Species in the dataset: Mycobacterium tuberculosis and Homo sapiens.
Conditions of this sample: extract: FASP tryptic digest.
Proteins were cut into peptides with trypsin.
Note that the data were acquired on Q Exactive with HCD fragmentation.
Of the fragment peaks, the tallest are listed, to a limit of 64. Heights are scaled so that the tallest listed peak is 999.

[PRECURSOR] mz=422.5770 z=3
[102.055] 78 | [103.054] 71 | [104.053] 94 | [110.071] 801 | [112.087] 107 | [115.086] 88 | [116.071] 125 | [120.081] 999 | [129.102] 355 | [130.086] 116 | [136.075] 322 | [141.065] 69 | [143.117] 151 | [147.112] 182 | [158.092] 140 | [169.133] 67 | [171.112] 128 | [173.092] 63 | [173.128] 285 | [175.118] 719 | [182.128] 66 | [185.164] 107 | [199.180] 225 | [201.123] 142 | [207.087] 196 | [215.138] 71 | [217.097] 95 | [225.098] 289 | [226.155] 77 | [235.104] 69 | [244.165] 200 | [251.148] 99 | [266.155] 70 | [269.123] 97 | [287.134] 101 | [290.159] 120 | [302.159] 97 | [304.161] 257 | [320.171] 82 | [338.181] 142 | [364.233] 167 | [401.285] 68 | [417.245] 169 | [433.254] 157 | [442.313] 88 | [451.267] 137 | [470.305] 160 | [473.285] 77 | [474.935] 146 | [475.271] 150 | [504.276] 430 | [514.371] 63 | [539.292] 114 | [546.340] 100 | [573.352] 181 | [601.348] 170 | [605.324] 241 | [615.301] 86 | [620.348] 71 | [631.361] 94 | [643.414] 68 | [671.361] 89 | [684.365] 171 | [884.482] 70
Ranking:
1. LIHSLPTSLER | confident, 99%
Modifications: none; Theoretical neutral mass: 1264.7139 Da; Error: -3.8 ppm; Explained intensity: 40%; Backbone bonds with an ion: 7 of 10; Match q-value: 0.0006; Protein: N-formyl peptide receptor 2 (FPR2, P25090); Protein positions: 313-323; Precursor neutral mass: 1264.709 Da; Order not fixed by the main ion series: L1-H3, L5-P6
Assignments: imm(H) at 110.07; y1 at 175.12; y4 at 504.28; y2 at 304.16; y5 at 605.32; a2 at 199.18; y6-H2O at 684.37; y3 at 417.25; b3 at 364.23; b4-H2O at 433.25; internal-IHS at 338.18; y1-NH3 at 158.09; b4 at 451.27; imm(R-NH3) at 112.09; y2-NH3 at 287.13; b5-H2O at 546.34; internal-IHS-H2O at 320.17; imm(E) at 102.06; y8-H2O at 884.48